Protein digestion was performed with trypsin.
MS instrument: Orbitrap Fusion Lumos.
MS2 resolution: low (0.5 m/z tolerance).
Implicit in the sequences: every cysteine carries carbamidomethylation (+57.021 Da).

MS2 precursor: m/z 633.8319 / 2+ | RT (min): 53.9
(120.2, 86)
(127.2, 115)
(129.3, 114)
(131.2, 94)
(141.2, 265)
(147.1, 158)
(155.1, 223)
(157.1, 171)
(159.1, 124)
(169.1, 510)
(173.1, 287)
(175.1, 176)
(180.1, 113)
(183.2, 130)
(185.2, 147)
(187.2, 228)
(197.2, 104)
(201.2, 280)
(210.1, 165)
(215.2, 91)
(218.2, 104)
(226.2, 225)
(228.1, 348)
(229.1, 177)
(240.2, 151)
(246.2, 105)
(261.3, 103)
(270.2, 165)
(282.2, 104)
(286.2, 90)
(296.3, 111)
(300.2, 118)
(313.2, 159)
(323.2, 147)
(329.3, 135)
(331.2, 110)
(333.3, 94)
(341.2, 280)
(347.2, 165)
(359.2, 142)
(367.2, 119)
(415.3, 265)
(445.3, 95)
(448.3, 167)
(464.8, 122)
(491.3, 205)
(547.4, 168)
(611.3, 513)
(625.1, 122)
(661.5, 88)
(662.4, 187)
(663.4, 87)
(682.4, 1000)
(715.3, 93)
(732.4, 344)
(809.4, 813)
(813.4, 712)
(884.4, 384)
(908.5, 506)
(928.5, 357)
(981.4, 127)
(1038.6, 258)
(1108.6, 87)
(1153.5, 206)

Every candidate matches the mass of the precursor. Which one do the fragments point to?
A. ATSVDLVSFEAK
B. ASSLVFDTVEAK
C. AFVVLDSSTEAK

B

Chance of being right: 0.99
Fragment assignments: 120.2 = imm. F, 131.2 = a2, 141.2 = b2-H2O, 147.1 = y1, 159.1 = b2, 201.2 = y2-NH3, 218.2 = y2 or a3, 228.1 = b3-H2O, 246.2 = b3, 329.3 = y3-H2O, 331.2 = a4, 341.2 = b4-H2O, 347.2 = y3, 359.2 = b4, 547.4 = y5, 625.1 = precursor-H2O^2, 662.4 = y6, 663.4 = y6+i, 809.4 = y7, 908.5 = y8, 1108.6 = y10